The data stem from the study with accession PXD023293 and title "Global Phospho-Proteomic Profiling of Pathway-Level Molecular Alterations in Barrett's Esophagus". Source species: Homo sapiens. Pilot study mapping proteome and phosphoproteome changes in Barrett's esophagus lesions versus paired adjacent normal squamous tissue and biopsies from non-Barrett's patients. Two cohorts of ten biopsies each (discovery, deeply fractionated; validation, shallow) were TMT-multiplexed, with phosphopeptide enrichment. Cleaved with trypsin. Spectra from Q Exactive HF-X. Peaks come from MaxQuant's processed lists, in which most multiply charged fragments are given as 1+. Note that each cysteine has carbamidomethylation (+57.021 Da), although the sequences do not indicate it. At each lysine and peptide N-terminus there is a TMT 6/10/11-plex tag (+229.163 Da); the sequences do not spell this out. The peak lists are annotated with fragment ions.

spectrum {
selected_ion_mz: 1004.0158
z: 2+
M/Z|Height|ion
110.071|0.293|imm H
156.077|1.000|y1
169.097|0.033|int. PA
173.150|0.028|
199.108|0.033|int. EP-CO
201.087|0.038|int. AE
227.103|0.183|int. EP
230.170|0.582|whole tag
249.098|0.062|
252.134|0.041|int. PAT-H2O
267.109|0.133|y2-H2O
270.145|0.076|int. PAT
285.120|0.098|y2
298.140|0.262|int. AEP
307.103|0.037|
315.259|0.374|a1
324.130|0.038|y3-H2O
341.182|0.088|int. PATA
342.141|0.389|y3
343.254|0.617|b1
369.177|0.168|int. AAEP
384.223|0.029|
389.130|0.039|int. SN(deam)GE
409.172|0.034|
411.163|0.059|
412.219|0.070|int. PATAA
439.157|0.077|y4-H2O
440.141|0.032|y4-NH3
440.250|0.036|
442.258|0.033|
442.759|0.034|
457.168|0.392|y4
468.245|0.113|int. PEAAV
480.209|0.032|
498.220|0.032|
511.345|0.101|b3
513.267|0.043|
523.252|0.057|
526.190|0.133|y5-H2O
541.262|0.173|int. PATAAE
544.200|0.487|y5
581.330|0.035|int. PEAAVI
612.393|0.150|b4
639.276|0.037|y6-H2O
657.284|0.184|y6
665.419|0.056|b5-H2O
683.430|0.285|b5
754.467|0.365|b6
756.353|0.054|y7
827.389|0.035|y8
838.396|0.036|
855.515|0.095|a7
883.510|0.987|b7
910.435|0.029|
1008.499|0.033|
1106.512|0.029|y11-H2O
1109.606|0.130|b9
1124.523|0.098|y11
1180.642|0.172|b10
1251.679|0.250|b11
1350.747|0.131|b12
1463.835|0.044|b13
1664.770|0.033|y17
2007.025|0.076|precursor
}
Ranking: {"LPATAAEPEAAVISN(deam)GEH": "99%"}
PTMs: deamidation on N15
Elemental formula: C84[13C]4H140N21[15N]O31
Calculated mass: 2006.0159 Da
Error: +0.6 ppm
Share of listed intensity explained: 94%
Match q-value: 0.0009
Protein match: Hydroxymethylglutaryl-CoA synthase, cytoplasmic (HMGCS1, Q01581)
Position in protein: 503-520
Protein's organism: Homo sapiens